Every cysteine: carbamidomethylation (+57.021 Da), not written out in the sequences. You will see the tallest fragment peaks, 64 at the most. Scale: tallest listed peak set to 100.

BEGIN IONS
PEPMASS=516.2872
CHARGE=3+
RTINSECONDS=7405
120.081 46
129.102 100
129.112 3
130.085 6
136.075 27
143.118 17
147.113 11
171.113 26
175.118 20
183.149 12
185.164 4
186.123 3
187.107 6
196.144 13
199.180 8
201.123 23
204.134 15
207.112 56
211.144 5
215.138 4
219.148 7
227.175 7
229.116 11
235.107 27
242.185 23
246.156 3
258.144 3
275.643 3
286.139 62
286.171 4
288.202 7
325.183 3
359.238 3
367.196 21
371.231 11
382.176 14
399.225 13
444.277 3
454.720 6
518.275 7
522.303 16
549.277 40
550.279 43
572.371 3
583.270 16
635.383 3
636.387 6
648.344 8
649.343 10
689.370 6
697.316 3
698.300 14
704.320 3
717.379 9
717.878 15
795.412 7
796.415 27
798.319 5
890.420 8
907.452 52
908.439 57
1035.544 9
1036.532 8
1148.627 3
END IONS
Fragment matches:
147.113: y1 +K
204.134: y2 +G
367.196: y3 +Y
583.270: y5 +SE
697.316: y6 +N
907.452: y8 +PL
1035.544: y9 +K
518.275: y9(2+)
1148.627: y10 +L
717.379: y13(2+) +GDI
171.113: b2 +LG
286.139: b3 +D
399.225: b4 +I
129.102: y1-H2O
130.085: y1-NH3
186.123: y2-H2O
187.107: y2-NH3
890.420: y8-NH3
143.118: a2
258.144: a3
371.231: a4
704.320: PLNSEY internal
136.075: imm. Y
717.878: y13(2+) M+1
Best candidate: LGDILKPLNSEYGK
Chance of being right: 99%
Monoisotopic mass: 1545.8403 Da
Error: -0.3 ppm
Bond coverage: 11 of 13
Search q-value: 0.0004
Measured neutral mass: 1545.840 Da
Stretches of unproven order: P7-L8, S10-E11

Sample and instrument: Digestion of the proteins employed trypsin. Note that the data were acquired on Q Exactive with HCD fragmentation.